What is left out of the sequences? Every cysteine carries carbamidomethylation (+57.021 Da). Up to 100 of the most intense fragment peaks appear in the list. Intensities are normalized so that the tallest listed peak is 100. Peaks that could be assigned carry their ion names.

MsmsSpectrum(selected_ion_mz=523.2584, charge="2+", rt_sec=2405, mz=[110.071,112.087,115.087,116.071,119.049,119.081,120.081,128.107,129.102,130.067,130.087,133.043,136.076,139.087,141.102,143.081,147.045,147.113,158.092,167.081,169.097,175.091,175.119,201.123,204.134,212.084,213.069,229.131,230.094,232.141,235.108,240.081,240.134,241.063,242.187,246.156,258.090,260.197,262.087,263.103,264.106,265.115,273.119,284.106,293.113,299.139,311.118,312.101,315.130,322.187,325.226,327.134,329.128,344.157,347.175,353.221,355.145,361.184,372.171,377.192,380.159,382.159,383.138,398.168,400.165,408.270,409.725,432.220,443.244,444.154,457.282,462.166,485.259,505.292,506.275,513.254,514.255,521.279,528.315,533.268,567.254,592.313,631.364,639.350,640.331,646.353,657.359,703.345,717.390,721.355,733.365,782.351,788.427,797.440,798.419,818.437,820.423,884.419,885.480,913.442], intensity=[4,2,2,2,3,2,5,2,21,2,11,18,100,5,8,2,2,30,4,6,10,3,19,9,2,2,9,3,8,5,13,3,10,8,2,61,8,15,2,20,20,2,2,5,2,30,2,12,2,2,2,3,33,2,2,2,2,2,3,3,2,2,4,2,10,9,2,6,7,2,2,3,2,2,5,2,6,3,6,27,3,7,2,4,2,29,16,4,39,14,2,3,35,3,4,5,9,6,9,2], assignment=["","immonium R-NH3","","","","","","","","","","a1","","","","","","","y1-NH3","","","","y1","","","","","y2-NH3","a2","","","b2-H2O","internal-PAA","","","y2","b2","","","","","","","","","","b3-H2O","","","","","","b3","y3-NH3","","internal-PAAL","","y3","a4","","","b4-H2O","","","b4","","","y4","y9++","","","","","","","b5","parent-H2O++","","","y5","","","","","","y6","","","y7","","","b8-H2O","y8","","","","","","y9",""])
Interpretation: CPAALTADAR
Match probability: 99%
Modified residues: only the fixed ones
Elemental formula: C42H72N14O15S
Matched intensity: 40%
Cleavages seen: 9 of 9
Taxon: Bombyx mori
Likely co-fragmented peptide: YYEANM(+15.99)IK [z=2] - 147.113 = y1, 260.197 = y2, 327.134 = b2, 521.279 = y4, 592.313 = y5, 721.355 = y6, 884.419 = y7

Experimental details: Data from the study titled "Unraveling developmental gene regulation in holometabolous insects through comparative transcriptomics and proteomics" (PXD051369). The sample was sourced from Bombyx mori. Recorded for this sample: material: whole animal; time: egg, freshly laid (white); stage: egg. Enzymatic digestion was performed using trypsin. Instrument = Orbitrap Exploris 480; fragmentation = HCD.